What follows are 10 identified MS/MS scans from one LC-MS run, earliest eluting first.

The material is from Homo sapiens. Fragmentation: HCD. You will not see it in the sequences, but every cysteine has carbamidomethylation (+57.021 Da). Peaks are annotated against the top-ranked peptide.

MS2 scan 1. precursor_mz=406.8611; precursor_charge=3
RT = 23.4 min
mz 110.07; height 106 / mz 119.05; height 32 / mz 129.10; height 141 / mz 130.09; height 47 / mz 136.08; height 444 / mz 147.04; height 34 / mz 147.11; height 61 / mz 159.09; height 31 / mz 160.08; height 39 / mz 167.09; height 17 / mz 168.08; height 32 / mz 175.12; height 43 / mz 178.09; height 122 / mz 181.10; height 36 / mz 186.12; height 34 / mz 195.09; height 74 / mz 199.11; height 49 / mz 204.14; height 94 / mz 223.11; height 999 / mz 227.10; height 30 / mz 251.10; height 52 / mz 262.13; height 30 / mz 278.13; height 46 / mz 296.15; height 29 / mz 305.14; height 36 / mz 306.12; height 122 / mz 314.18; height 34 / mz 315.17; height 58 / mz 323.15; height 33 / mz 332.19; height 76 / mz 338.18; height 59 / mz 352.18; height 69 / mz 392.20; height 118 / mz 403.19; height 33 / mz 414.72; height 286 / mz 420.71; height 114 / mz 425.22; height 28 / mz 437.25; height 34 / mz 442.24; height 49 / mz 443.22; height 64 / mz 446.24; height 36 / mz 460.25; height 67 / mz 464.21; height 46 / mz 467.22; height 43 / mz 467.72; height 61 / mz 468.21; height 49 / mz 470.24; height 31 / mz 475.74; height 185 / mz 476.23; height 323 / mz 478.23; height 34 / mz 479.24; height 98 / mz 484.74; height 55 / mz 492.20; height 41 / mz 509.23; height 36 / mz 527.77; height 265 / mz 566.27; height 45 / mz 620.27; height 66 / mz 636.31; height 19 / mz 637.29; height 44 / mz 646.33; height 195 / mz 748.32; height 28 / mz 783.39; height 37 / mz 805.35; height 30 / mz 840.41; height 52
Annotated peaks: 223.11 is a2; 136.08 is imm(Y); 476.23 is y8-NH3^2; 646.33 is y5; 129.10 is y1-H2O; 392.20 is y6^2; 420.71 is y7^2; 110.07 is imm(H); 204.14 is y2; 332.19 is y3; 195.09 is int. GH; 460.25 is y4; 443.22 is y4-NH3; 147.11 is y1; 315.17 is y3-NH3; 484.74 is y8^2; 840.41 is y7; 251.10 is b2; 442.24 is y4-H2O; 130.09 is y1-NH3; 566.27 is y9^2; 783.39 is y6; 509.23 is int. QGHW; 314.18 is y3-H2O; 186.12 is y2-H2O; 323.15 is int. QGH; 159.09 is imm(W); 167.09 is int. GH-CO
Interpretation: SYQGHWQQGK
How sure: firm, 99%
Chemical formula: C54H75N17O16
Precursor mass error: +3.0 ppm
Bonds covered: 9 of 9

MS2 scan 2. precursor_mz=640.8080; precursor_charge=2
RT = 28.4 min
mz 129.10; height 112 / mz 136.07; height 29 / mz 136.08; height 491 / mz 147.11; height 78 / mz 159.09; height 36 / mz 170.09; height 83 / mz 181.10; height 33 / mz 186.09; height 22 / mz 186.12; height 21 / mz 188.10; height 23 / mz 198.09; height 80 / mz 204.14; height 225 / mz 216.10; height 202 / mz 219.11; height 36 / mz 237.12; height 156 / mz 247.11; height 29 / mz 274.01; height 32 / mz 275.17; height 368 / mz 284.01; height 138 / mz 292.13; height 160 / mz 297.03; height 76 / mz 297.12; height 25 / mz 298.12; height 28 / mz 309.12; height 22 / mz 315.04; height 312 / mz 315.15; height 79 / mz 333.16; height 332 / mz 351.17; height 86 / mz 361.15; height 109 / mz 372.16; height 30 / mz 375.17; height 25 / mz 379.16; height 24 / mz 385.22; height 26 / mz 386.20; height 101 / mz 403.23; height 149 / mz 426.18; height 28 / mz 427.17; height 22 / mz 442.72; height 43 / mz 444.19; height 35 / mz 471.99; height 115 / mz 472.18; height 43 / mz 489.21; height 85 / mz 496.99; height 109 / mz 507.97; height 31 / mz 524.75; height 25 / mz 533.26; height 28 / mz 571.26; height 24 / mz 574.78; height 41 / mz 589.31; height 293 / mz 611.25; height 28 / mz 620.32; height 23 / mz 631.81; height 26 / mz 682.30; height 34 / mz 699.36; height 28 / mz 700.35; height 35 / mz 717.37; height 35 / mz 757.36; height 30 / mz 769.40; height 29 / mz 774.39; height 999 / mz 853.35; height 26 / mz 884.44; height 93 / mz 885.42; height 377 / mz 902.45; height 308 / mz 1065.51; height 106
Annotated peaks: 774.39 is y7; 136.08 is imm(Y); 885.42 is y8-NH3; 275.17 is y3; 902.45 is y8; 589.31 is y5; 204.14 is y2; 216.10 is b3; 292.13 is int. YQ; 403.23 is y4; 129.10 is y1-H2O; 361.15 is b4-H2O; 1065.51 is y9; 386.20 is y4-NH3; 351.17 is a4; 489.21 is b5-H2O; 198.09 is b3-H2O; 315.15 is int. QW; 147.11 is y1; 574.78 is y10-H2O^2; 159.09 is imm(W); 717.37 is y6; 700.35 is y6-NH3; 757.36 is y7-NH3; 533.26 is y9^2; 385.22 is y4-H2O; 524.75 is y9-NH3^2; 379.16 is b4; 188.10 is a3; 186.09 is int. QG; 186.12 is y2-H2O
Interpretation: GGTYQGQWQAGK
How sure: firm, 99%
Chemical formula: C56H81N17O18
Precursor mass error: +5.4 ppm
Bonds covered: 9 of 11

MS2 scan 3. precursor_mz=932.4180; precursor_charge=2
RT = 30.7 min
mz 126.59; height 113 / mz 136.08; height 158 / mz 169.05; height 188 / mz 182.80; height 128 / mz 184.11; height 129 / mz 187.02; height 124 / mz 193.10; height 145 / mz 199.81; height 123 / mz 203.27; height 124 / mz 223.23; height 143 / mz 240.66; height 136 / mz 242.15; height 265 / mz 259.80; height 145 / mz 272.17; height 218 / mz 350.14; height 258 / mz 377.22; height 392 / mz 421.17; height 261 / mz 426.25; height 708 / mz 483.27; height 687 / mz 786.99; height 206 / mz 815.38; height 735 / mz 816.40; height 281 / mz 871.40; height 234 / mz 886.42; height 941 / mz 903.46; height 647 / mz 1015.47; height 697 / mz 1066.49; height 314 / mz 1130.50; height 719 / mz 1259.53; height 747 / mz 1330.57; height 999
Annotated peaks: 1330.57 is y13; 886.42 is y9; 1259.53 is y12; 815.38 is y8; 1130.50 is y11; 426.25 is y4; 1015.47 is y10; 483.27 is y5; 1066.49 is y11-CH4SO; 242.15 is b3; 350.14 is int. GYE; 272.17 is y2; 136.08 is imm(Y)
Interpretation: LAGYEAEDEAGM[Oxidation]QGPGPR
How sure: firm, 99%
Chemical formula: C77H118N22O30S
Precursor mass error: +5.9 ppm
Bonds covered: 10 of 17

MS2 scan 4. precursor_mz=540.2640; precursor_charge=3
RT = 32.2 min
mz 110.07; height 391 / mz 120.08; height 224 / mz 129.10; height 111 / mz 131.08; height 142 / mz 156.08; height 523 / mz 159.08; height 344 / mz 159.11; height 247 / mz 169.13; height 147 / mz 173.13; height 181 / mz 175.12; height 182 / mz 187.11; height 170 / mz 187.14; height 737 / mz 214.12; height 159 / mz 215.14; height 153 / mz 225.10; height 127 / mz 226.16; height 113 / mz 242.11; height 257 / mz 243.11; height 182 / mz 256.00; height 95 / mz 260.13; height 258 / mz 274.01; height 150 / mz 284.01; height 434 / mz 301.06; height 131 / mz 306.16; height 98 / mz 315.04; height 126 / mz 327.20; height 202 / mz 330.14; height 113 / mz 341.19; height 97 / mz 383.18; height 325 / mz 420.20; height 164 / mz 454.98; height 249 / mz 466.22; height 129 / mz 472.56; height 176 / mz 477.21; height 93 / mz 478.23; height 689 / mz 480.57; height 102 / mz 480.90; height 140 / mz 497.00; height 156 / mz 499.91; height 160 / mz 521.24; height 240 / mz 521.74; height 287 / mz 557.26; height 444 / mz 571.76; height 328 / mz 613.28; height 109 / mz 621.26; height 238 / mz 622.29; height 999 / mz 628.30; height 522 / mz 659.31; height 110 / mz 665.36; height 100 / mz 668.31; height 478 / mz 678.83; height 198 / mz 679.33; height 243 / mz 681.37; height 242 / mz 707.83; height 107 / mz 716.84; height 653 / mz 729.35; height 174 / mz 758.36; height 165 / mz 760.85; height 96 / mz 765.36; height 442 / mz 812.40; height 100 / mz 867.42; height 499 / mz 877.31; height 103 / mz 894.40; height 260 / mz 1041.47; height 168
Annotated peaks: 478.23 is y14^3; 716.84 is y14^2; 156.08 is y1; 668.31 is y13^2; 110.07 is imm(H); 242.11 is int. SPG; 159.11 is a2; 621.26 is y6; 120.08 is imm(F); 243.11 is y2; 187.11 is b2; 225.10 is y2-H2O; 330.14 is y3; 659.31 is y13-H2O^2; 707.83 is y14-H2O^2; 477.21 is y4
Interpretation: VSPGTRPTAMGSFSSH
How sure: good, 90%
Chemical formula: C68H107N21O23S
Precursor mass error: +8.2 ppm
Bonds covered: 7 of 15

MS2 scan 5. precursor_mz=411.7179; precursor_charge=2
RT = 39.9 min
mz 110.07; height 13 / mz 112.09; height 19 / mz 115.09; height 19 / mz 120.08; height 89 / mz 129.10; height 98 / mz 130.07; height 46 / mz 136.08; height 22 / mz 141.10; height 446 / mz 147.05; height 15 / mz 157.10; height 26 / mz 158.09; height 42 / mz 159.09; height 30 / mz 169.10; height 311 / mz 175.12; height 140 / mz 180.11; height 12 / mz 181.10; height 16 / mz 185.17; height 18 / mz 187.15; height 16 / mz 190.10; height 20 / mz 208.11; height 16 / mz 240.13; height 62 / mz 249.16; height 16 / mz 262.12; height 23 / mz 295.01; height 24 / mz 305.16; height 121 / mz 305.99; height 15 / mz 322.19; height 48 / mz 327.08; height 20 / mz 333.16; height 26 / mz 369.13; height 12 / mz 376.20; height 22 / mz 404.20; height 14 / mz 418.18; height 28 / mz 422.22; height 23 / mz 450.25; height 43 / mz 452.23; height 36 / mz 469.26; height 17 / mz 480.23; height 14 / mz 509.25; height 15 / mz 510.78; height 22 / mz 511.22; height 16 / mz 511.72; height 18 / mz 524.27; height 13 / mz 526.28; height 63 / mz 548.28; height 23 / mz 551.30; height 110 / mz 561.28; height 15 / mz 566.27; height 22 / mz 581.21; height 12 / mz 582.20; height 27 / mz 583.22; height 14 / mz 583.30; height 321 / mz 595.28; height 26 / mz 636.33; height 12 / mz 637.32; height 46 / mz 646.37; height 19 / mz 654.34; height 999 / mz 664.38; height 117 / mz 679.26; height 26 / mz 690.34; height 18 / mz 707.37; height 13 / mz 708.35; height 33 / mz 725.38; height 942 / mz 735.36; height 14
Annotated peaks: 654.34 is y6; 725.38 is y7; 141.10 is a2; 583.30 is y5; 169.10 is b2; 175.12 is y1; 305.16 is y2-NH3; 120.08 is imm(F); 526.28 is y4; 240.13 is b3; 322.19 is y2; 637.32 is y6-NH3; 158.09 is y1-NH3; 452.23 is y3-NH3; 708.35 is y7-NH3; 333.16 is int. AGGF; 262.12 is int. GGF; 566.27 is y5-NH3; 112.09 is imm(R-NH3); 469.26 is y3; 509.25 is y4-NH3
Interpretation: PAAGGFFR
How sure: firm, 99%
Chemical formula: C39H55N11O9
Precursor mass error: +3.4 ppm
Bonds covered: 7 of 7

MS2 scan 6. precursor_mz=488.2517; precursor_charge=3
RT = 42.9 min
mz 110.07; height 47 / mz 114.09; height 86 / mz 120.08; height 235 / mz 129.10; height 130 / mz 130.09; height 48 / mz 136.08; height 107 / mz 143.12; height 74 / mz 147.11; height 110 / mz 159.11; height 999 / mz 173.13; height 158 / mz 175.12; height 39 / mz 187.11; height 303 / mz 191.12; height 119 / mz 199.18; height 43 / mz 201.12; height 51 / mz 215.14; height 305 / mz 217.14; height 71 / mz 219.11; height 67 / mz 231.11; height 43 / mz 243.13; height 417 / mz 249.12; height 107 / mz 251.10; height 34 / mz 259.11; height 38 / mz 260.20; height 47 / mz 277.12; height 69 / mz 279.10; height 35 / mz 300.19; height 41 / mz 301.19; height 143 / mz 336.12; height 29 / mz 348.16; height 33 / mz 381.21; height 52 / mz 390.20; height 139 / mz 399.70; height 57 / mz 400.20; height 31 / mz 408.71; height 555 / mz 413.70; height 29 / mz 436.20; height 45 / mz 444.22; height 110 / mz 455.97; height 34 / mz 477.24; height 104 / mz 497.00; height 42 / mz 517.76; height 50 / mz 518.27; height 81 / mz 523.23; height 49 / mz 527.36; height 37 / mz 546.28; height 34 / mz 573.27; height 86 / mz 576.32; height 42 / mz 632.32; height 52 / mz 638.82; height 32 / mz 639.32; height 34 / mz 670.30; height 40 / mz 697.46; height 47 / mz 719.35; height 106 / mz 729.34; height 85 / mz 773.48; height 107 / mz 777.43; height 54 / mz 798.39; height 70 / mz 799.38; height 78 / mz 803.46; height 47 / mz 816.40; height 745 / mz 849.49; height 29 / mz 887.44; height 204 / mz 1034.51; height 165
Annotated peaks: 159.11 is a2; 816.40 is y7; 408.71 is y7^2; 243.13 is int. LE; 215.14 is int. LE-CO; 187.11 is b2; 120.08 is imm(F); 887.44 is y8; 1034.51 is y9; 390.20 is int. LEF; 129.10 is y1-H2O; 191.12 is int. FA-CO; 147.11 is y1; 444.22 is y8^2; 249.12 is int. EF-CO; 719.35 is y6; 573.27 is y10-H2O^2; 799.38 is y7-NH3; 798.39 is y7-H2O; 277.12 is int. EF; 219.11 is int. FA; 399.70 is y7-H2O^2; 632.32 is y5; 381.21 is y3; 517.76 is y9^2; 523.23 is int. PSNHS; 130.09 is y1-NH3; 110.07 is imm(H); 436.20 is int. PSNH; 300.19 is b3; 670.30 is int. PSNHSF; 259.11 is int. EF-H2O; 639.32 is y11^2+i; 348.16 is int. EFA; 638.82 is y11^2
Interpretation: SVLEFAPSNHSFK
How sure: firm, 99%
Chemical formula: C67H99N17O20
Precursor mass error: +5.5 ppm
Bonds covered: 9 of 12

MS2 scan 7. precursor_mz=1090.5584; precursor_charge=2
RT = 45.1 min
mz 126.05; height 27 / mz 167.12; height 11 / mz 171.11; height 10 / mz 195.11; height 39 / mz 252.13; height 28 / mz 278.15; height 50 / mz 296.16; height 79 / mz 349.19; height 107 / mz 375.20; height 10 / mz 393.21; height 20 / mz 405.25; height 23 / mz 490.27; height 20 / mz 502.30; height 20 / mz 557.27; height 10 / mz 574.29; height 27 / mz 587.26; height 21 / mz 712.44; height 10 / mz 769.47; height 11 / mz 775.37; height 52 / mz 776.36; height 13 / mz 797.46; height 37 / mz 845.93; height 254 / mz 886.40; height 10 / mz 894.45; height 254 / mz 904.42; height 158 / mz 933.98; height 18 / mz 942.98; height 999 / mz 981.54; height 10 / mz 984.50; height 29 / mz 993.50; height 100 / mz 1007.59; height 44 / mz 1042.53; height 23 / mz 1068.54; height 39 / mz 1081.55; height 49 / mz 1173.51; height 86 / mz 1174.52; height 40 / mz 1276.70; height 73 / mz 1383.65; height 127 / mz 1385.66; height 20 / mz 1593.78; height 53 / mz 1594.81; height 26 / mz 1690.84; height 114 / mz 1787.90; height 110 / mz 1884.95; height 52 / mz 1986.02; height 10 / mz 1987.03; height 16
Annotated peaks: 942.98 is y20^2; 845.93 is y18^2; 894.45 is y19^2; 904.42 is y10; 1383.65 is y15; 1690.84 is y18; 1787.90 is y19; 993.50 is y21^2; 1173.51 is y13; 296.16 is b3; 1276.70 is b13; 1593.78 is y17; 1884.95 is y20; 775.37 is y9; 278.15 is b3-H2O; 1081.55 is p-H2O^2; 1007.59 is b10; 195.11 is b2; 797.46 is b8; 984.50 is y21-H2O^2; 574.29 is y6; 587.26 is y13^2; 393.21 is b4; 490.27 is b5; 933.98 is y20-H2O^2; 769.47 is a8; 167.12 is a2; 375.20 is b4-H2O; 886.40 is y10-H2O; 557.27 is y6-NH3
Interpretation: PPTPPPPLPLPGDEGGSPASGSR
How sure: good, 90%
Chemical formula: C96H150N26O32
Precursor mass error: +5.2 ppm
Bonds covered: 10 of 22

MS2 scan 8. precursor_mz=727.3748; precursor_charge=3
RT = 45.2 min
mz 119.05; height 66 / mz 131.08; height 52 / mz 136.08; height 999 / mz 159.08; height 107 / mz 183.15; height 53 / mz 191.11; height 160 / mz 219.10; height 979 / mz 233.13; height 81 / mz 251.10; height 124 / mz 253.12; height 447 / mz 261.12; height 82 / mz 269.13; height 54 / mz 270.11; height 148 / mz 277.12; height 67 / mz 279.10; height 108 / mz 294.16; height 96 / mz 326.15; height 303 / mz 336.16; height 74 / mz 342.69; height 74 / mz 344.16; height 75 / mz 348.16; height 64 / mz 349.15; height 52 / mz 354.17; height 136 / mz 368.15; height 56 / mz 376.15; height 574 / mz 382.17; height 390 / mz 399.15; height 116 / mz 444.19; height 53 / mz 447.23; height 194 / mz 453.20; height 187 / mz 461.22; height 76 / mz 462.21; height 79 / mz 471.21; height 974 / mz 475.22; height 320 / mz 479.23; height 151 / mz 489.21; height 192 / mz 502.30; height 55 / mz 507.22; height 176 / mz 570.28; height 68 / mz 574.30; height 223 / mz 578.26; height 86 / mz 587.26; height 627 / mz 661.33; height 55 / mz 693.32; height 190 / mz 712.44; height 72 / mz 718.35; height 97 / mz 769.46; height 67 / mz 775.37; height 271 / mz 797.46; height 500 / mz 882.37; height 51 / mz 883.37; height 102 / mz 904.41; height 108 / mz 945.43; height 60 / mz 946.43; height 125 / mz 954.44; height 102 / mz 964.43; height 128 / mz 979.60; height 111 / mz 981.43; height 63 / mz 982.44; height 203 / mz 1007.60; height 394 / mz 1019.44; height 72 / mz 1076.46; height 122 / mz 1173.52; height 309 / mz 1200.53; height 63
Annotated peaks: 587.26 is y13^2; 797.46 is b8; 1007.60 is b10; 1173.52 is y13; 775.37 is y9; 574.30 is y6; 270.11 is int. PGD; 1076.46 is y12; 399.15 is int. PGDE; 979.60 is a10; 904.41 is y10; 718.35 is y8; 578.26 is y13-H2O^2; 1019.44 is y11; 769.46 is a8; 502.30 is int. PPPPL; 661.33 is y7
Interpretation: PPTPPPPLPLPGDEGGSPASGSR
How sure: good, 90%
Chemical formula: C96H150N26O32
Precursor mass error: +5.3 ppm
Bonds covered: 9 of 22

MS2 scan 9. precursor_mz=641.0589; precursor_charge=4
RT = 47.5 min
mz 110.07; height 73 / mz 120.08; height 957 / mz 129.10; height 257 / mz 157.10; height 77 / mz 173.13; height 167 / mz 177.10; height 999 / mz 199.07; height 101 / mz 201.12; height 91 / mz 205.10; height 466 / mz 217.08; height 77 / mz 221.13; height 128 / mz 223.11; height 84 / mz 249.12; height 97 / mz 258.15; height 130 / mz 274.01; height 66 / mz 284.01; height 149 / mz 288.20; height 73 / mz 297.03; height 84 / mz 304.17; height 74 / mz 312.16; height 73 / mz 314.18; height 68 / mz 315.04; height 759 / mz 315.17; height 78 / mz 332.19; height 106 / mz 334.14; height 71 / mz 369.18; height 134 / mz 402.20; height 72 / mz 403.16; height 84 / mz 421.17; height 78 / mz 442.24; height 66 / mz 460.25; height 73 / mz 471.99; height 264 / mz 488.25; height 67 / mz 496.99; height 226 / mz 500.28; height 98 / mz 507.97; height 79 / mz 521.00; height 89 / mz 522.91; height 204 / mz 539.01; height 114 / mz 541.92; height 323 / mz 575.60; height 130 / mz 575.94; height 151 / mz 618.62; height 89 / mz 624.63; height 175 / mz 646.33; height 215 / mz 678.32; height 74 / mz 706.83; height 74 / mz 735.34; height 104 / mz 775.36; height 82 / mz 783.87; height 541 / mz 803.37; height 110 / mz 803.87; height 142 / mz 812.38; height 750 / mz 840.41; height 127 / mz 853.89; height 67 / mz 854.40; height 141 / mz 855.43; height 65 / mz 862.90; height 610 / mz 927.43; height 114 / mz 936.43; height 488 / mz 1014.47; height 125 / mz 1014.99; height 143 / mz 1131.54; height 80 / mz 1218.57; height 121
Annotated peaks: 177.10 is a2; 120.08 is imm(F); 812.38 is y15^2; 862.90 is y16^2; 783.87 is y14^2; 936.43 is y17^2; 205.10 is b2; 541.92 is y15^3; 129.10 is y1-H2O; 646.33 is y5; 522.91 is y14^3; 624.63 is y17^3; 173.13 is int. SL-CO; 575.94 is y16^3+i; 803.87 is y15-H2O^2+i; 854.40 is p^3; 258.15 is int. SLG; 575.60 is y16^3; 221.13 is int. FT-CO; 840.41 is y7; 1014.47 is y19^2; 1218.57 is y10; 927.43 is y17-H2O^2; 803.37 is y15-H2O^2; 332.19 is y3; 735.34 is y13^2; 199.07 is int. ES-H2O; 249.12 is int. FT; 201.12 is int. SL; 403.16 is b4-H2O; 775.36 is y14-NH3^2; 1131.54 is y9; 315.17 is y3-NH3; 421.17 is b4; 157.10 is int. GV; 217.08 is int. ES; 304.17 is int. GVF; 706.83 is y12^2; 678.32 is y11^2; 460.25 is y4; 110.07 is imm(H); 334.14 is b3; 314.18 is y3-H2O; 853.89 is y16-H2O^2; 442.24 is y4-H2O
Interpretation: GFESLGVFTGPGGHSYQGHWQQGK
How sure: firm, 99%
Chemical formula: C116H161N33O34
Precursor mass error: +7.1 ppm
Bonds covered: 17 of 23

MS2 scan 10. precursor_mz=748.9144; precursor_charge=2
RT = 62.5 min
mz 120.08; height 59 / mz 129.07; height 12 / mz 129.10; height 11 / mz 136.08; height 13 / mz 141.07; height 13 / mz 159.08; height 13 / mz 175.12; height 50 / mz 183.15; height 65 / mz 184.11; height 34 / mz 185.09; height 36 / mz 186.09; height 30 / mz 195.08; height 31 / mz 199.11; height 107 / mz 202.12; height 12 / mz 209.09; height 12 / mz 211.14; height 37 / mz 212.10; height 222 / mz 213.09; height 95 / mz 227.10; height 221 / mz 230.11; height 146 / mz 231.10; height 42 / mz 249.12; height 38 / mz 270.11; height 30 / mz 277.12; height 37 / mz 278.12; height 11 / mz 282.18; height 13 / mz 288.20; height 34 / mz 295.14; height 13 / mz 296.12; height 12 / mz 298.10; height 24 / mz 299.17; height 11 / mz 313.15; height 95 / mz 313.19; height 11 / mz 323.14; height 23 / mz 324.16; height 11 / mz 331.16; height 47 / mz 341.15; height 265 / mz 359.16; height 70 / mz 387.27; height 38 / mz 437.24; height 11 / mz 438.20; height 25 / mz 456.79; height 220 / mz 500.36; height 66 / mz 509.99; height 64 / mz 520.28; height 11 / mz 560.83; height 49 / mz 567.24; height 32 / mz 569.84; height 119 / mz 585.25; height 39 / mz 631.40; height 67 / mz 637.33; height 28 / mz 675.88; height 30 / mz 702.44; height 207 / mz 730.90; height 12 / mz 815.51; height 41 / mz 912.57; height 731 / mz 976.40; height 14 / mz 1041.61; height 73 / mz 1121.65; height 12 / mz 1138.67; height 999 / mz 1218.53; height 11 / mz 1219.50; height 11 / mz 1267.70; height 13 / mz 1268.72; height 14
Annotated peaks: 1138.67 is y10; 912.57 is y8; 341.15 is b4-H2O; 212.10 is b3-H2O; 227.10 is int. EP; 456.79 is y8^2; 702.44 is y6; 230.11 is b3; 569.84 is y10^2; 199.11 is int. EP-CO; 213.09 is int. TE-H2O; 1041.61 is y9; 359.16 is b4; 631.40 is y5; 500.36 is y4; 183.15 is int. PI-CO; 175.12 is y1; 560.83 is y10-H2O^2; 331.16 is a4; 231.10 is int. TE; 815.51 is y7; 585.25 is b6; 387.27 is y3; 211.14 is int. PI; 288.20 is y2; 567.24 is b6-H2O; 675.88 is y12-H2O^2; 438.20 is b5-H2O; 141.07 is int. GT-H2O; 159.08 is int. GT; 282.18 is int. PIA; 1267.70 is y11; 1121.65 is y10-NH3; 129.07 is b2; 209.09 is int. EP-H2O; 202.12 is a3; 437.24 is int. PEPI; 324.16 is int. PEP
Interpretation: AGTEPEPIAMLVLR
How sure: firm, 99%
Chemical formula: C66H113N17O20S
Precursor mass error: +4.9 ppm
Bonds covered: 12 of 13